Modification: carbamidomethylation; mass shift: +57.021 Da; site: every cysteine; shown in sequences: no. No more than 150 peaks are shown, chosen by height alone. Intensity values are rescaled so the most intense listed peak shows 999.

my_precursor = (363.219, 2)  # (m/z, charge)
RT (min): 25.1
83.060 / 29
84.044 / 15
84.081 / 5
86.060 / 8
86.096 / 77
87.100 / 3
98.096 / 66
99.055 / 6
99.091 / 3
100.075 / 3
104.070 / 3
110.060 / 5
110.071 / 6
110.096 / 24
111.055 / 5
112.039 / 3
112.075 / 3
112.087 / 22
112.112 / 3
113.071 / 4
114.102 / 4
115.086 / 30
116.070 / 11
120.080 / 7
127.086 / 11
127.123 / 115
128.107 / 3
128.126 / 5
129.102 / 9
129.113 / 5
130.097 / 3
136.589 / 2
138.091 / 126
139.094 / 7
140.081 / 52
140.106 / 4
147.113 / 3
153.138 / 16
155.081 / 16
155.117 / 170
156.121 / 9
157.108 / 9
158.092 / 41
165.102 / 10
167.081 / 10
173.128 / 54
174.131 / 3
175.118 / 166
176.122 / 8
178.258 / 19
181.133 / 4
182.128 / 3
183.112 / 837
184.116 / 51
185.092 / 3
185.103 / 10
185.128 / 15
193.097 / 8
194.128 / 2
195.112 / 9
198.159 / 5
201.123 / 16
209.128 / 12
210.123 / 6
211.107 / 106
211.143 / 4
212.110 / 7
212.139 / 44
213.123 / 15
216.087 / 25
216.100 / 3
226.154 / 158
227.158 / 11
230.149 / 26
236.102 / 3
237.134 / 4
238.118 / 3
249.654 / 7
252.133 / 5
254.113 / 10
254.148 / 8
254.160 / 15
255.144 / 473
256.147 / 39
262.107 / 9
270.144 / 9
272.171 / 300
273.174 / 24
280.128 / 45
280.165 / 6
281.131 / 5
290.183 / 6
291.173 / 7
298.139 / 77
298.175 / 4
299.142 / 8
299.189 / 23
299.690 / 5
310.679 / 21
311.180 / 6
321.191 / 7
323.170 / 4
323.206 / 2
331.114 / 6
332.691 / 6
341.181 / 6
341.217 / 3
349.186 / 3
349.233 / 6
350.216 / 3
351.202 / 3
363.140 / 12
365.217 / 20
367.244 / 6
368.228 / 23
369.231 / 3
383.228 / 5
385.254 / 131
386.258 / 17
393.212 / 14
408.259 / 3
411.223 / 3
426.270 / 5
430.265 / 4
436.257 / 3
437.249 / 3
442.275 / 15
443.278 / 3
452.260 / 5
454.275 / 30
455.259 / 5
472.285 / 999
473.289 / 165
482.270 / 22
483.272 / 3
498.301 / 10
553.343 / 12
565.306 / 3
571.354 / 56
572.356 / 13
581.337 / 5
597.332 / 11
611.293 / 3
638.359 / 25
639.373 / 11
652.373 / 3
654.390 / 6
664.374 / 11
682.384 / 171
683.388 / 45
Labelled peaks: {"86.096": "imm L/I", "87.100": "imm L/I 13C", "112.087": "imm R-NH3", "129.113": "imm R", "157.108": "y1-H2O", "158.092": "y1-NH3", "175.118": "y1", "176.122": "y1 13C", "254.160": "y2-H2O", "255.144": "y2-NH3", "256.147": "y2-NH3 13C", "272.171": "y2", "273.174": "y2 13C", "323.170": "b4-H2O", "341.181": "b4", "367.244": "y3-H2O", "368.228": "y3-NH3", "369.231": "y3-NH3 13C", "385.254": "y3", "386.258": "y3 13C", "436.257": "b5-H2O", "442.275": "y4", "443.278": "y4 13C"}
Candidate peptides: {"VPSGLPR": "60%"}
Neutral mass: 724.423 Da

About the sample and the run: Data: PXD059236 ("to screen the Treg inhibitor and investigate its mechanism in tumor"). Source species: Homo sapiens. Conditions of this sample: strain: HEK293T expressing RUNX1-Clu-Myc; genotype: overexpression of RUNX1-Clu-Myc; treatment: MG132 then Lanatoside C; dose: MG132 5 µM; time: MG132 1 h, then Lanatoside C 6 h. Protease: trypsin. The fragmentation method was HCD, and the measurements were made on Orbitrap Fusion Lumos.